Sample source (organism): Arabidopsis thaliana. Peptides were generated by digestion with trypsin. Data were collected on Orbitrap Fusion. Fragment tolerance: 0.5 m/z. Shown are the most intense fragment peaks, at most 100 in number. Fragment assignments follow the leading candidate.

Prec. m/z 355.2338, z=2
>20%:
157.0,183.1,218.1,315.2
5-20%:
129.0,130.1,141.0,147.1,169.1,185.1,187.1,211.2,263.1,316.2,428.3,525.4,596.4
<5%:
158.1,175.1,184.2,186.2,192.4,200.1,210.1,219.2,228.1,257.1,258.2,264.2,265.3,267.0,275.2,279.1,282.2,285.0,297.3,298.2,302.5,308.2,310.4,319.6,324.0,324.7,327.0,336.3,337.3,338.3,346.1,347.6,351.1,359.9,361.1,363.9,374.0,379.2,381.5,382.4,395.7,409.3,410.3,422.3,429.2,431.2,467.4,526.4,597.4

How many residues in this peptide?
Peptide length = 7 residues.

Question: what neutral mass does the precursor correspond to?
Evaluating 2 × (m/z − 1.00728) gives 708.453 Da.

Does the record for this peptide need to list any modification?
Modifications to report: none.

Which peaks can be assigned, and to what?
147.1 -> y1 +K; 218.1 -> y2 +A; 315.2 -> y3 +P; 428.3 -> y4 +L; 525.4 -> y5 +P; 263.1 -> y5 2+; 596.4 -> y6 +A; 185.1 -> b2 +IA; 282.2 -> b3 +P; 129.0 -> y1-H2O; 200.1 -> y2-H2O; 297.3 -> y3-H2O; 157.0 -> a2; 429.2 -> y4 isotope; 526.4 -> y5 isotope; 597.4 -> y6 isotope

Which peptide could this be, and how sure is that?
* IAPLPAK: 99%